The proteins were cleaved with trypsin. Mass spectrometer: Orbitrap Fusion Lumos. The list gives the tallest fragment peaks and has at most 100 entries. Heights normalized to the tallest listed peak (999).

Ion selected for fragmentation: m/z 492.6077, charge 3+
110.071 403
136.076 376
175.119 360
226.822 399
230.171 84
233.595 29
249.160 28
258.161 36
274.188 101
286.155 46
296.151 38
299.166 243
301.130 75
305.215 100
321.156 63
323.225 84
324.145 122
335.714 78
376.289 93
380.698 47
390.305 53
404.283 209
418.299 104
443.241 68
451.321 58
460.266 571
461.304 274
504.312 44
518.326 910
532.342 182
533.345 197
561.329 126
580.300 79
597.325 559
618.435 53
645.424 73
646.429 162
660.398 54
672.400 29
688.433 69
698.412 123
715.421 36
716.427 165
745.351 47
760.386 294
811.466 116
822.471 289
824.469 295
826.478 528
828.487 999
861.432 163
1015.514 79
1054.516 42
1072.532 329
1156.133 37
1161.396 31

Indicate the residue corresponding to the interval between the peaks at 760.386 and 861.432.
The two peaks differ by 101.046; this matches threonine (T), residue mass 101.048.

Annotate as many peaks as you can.
b3 at 518.326, y3 at 460.266, y4 at 597.325, H immonium at 110.071, Y immonium at 136.076, y1 at 175.119, y9 at 1072.532, y5 at 760.386, b2 at 461.304, y4++ at 299.166, b1 at 404.283, b5 at 716.427, y6 at 861.432, b5-H2O at 698.412, internal HW at 324.145, y2 at 274.188, cleaved tag at 305.215, a1 at 376.289, y4-NH3 at 580.300, y8 at 1015.514, internal YH at 301.130, a5 at 688.433, y3-NH3 at 443.241, y5++ at 380.698, internal WV at 286.155, y9-H2O at 1054.516, internal HW-CO at 296.151, internal WV-CO at 258.161

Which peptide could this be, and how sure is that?
[TMTpro]-VGGPTYHWVR
Certainty: confident